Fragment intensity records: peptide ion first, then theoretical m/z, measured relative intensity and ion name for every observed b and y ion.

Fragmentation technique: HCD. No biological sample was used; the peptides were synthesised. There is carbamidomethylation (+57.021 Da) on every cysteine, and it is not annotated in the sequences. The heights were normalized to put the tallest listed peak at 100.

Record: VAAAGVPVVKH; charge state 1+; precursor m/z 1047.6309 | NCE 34
mz:892.561 ab:2 = b10
mz:877.525 ab:4 = y9
mz:806.488 ab:3 = y8
mz:764.466 ab:3 = b9
mz:735.451 ab:5 = y7
mz:678.430 ab:3 = y6
mz:665.398 ab:11 = b8
mz:579.361 ab:100 = y5
mz:566.330 ab:14 = b7
mz:482.309 ab:3 = y4
mz:469.277 ab:30 = b6
mz:383.240 ab:27 = y3
mz:370.208 ab:82 = b5
mz:313.187 ab:5 = b4
mz:284.172 ab:34 = y2
mz:242.150 ab:12 = b3
mz:171.113 ab:6 = b2
mz:156.077 ab:61 = y1

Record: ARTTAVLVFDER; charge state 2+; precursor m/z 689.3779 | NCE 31
mz:1203.637 ab:14 = b11
mz:1150.610 ab:18 = y10
mz:1074.594 ab:68 = b10
mz:1049.563 ab:7 = y9
mz:959.567 ab:6 = b9
mz:948.515 ab:22 = y8
mz:877.478 ab:10 = y7
mz:812.499 ab:14 = b8
mz:778.409 ab:15 = y6
mz:713.430 ab:12 = b7
mz:665.325 ab:8 = y5
mz:602.322 ab:2 = b11++
mz:600.346 ab:8 = b6
mz:575.809 ab:1 = y10++
mz:566.257 ab:8 = y4
mz:501.278 ab:3 = b5
mz:430.241 ab:4 = b4
mz:419.188 ab:3 = y3
mz:406.753 ab:1 = b8++
mz:357.219 ab:2 = b7++
mz:329.193 ab:3 = b3
mz:304.162 ab:100 = y2
mz:228.146 ab:9 = b2
mz:175.119 ab:44 = y1

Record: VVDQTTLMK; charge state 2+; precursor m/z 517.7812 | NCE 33
mz:935.487 ab:15 = y8
mz:888.450 ab:34 = b8
mz:836.418 ab:66 = y7
mz:721.391 ab:14 = y6
mz:593.333 ab:11 = y5
mz:492.285 ab:9 = y4
mz:391.237 ab:10 = y3
mz:278.153 ab:8 = y2
mz:199.144 ab:16 = b2
mz:147.113 ab:100 = y1